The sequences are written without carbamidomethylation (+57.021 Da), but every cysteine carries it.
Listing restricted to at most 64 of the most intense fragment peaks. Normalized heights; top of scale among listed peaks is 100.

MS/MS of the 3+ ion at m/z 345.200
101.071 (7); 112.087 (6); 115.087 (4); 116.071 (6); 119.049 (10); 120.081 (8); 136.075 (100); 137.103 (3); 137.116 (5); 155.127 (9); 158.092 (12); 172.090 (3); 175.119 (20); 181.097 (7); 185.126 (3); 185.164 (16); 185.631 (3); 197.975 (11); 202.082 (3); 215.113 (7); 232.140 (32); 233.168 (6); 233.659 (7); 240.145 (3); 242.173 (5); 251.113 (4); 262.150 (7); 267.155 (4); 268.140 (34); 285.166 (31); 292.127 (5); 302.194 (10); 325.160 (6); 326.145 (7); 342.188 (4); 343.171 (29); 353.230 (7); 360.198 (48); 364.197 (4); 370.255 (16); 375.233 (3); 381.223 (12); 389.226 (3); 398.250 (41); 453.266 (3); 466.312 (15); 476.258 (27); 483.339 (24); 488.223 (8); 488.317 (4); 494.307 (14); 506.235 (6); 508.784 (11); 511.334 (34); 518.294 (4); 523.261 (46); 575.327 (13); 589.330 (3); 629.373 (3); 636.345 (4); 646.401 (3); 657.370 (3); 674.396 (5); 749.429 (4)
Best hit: QRLIYQGR
Certainty: 0.99
Could also be: nothing close
Explained intensity: 70%
Cleavages seen: 7 of 7
Protein match: Large proline-rich protein BAG6 (BAG6, P46379)
Observed mass: 1032.578 Da
Identified fragments:
- 101.071: a1
- 112.087: imm(R-NH3)
- 136.075: imm(Y)
- 158.092: y1-NH3
- 172.090: y3-NH3++
- 175.119: y1
- 215.113: y2-NH3
- 232.140: y2
- 267.155: b2-H2O
- 268.140: b2-NH3
- 285.166: b2
- 292.127: internal YQ
- 342.188: y3-H2O
- 343.171: y3-NH3
- 360.198: y3
- 370.255: a3
- 381.223: b3-NH3
- 398.250: b3
- 453.266: y7++
- 483.339: a4
- 494.307: b4-NH3
- 506.235: y4-NH3
- 511.334: b4
- 518.294: internal LIYQ
- 523.261: y4
- 636.345: y5
- 646.401: a5
- 657.370: b5-NH3
- 674.396: b5
- 749.429: y6

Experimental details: Derived from Homo sapiens. Sample conditions: strain: HEK293; material: cells; extract: total proteome; method: SILAC labelling; fraction: 04. Proteins were proteolysed with trypsin. Fragmentation method: HCD.